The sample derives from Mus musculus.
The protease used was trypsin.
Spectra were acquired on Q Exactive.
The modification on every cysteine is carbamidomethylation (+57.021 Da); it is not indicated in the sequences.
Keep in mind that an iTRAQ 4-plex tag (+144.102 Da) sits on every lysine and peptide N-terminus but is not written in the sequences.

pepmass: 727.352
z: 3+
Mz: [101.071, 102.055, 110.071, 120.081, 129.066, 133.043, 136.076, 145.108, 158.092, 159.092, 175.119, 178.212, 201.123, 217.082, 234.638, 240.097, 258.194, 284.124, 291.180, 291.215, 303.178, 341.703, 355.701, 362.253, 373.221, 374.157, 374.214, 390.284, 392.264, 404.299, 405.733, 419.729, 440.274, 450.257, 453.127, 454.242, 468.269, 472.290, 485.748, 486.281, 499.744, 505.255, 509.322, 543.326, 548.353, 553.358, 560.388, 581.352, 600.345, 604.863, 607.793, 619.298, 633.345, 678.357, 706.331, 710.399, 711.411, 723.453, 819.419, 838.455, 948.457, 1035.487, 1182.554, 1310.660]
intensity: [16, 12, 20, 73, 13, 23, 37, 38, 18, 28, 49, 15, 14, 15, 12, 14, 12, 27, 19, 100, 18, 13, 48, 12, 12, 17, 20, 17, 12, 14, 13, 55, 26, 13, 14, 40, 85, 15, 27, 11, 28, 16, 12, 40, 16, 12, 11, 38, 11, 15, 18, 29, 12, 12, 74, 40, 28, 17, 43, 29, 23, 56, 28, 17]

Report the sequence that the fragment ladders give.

The precursor sits at m/z 727.352 with charge 3+, so the neutral mass is 2179.034 Da.

y series read C-terminus first; origin at water plus a proton (19.018):
y1 175.119: +156.101 = R
y? 303.178: +128.059 = possibly Q, or A + G (order not shown)
y? 374.214: +71.036 = A
y? 505.255: +131.041 = M
y? 619.298: +114.043 = N
y? 706.331: +87.033 = S
y? 819.419: +113.088 = L/I
y? 948.457: +129.038 = E
y? 1035.487: +87.030 = S
y? 1182.554: +147.067 = F
From the last y ion to the whole peptide (MH+): 997.49 = unidentified residues

b series from the N-terminal end, starting value H+ (1.007):
b? 468.269: +467.262 = unidentified residues
b? 581.352: +113.083 = L/I
b? 710.399: +129.047 = E
b? 838.455: +128.056 = Q

The complement of y 1182.554 lies 160.04 from b 838.455: C(+57.02)

Sequence with mass gaps: [467.262 Da]LEQCFSELSNMA[128.059 Da]R. Mass does not tell L from I, so L stands for either.

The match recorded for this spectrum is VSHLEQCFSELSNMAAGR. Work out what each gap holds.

467.262: [iTRAQ4plex]-VSH, 467.261 by calculation
128.059: AG, 128.059 by calculation
Calculated mass 2179.027 Da; observed 2179.034 Da.

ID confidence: 99%
Peaks accounted for: 175.12 -> y1, 303.18 -> y3, 374.21 -> y4, 505.26 -> y5, 619.30 -> y6, 706.33 -> y7, 819.42 -> y8, 948.46 -> y9, 1035.49 -> y10, 1182.55 -> y11, 468.27 -> b3, 234.64 -> b3^2, 581.35 -> b4, 291.18 -> b4^2, 710.40 -> b5, 355.70 -> b5^2, 838.46 -> b6, 419.73 -> b6^2, 499.74 -> b7^2, 158.09 -> y1-NH3, 450.26 -> b3-H2O, 607.79 -> b9-H2O^2, 440.27 -> a3, 553.36 -> a4, 129.07 -> internal AG, 201.12 -> internal LS, 217.08 -> internal SE, 101.07 -> imm(Q), 102.06 -> imm(E), 110.07 -> imm(H), 120.08 -> imm(F), 133.04 -> imm(C(cam)), 145.11 -> whole tag